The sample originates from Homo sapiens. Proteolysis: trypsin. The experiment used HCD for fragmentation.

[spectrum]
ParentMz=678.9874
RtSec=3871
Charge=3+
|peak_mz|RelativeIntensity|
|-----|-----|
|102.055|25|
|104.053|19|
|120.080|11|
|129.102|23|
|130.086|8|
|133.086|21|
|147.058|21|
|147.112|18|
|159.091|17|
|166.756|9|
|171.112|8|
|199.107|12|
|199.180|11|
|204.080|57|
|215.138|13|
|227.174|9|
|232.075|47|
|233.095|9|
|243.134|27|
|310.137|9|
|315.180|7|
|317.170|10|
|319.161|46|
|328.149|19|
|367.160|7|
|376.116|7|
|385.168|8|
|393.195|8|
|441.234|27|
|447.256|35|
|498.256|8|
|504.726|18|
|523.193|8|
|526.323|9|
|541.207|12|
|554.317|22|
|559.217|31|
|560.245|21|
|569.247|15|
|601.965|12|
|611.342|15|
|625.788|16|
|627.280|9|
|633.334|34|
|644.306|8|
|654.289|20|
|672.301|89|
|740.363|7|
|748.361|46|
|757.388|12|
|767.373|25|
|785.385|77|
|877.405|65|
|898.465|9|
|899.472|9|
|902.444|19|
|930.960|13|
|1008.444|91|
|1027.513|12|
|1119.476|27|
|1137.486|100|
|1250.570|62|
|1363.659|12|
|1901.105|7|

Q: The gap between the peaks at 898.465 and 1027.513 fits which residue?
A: Here the gap is 129.048, a match for glutamate (E) with its residue mass of 129.043.

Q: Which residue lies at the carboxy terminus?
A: K (lysine).

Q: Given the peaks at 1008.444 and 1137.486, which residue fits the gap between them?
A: Delta = 129.042; match: glutamate (E) (residue mass 129.043).

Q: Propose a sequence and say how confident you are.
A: [+43.0058]-MGPTELLIEMEDWKGDK - 99%

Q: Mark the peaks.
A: 1137.486 -> y9; 1008.444 -> y8; 672.301 -> b6; 785.385 -> b7; 877.405 -> y7; 1250.570 -> y10; 204.080 -> a2; 232.075 -> b2; 319.161 -> y3; 748.361 -> y6; 447.256 -> y4; 633.334 -> y5; 559.217 -> b5; 243.134 -> internal-EL; 441.234 -> internal-PTEL; 1119.476 -> y9-18; 102.055 -> Imm-E; 767.373 -> b7-18; 129.102 -> y1-18; 554.317 -> internal-PTELL; 147.058 -> a1; 560.245 -> y9-18(2+); 654.289 -> b6-18; 104.053 -> Imm-M; 902.444 -> y15(2+); 328.149 -> internal-PTE; 504.726 -> y8(2+); 147.112 -> y1; 159.091 -> Imm-W; 625.788 -> y10(2+); 569.247 -> y9(2+); 215.138 -> internal-EL-28; 930.960 -> y16(2+); 1027.513 -> b9; 199.107 -> internal-PT; 541.207 -> b5-18; 757.388 -> a7; 1363.659 -> y11; 601.965 -> y15(3+); 199.180 -> internal-LL-28; 317.170 -> y5(2+); 899.472 -> b8 iso1; 227.174 -> internal-LL; 898.465 -> b8; 310.137 -> internal-PTE-18; 130.086 -> y1-17; 644.306 -> a6; 385.168 -> internal-GPTE; 171.112 -> internal-PT-28; 315.180 -> internal-WK; 376.116 -> internal-MED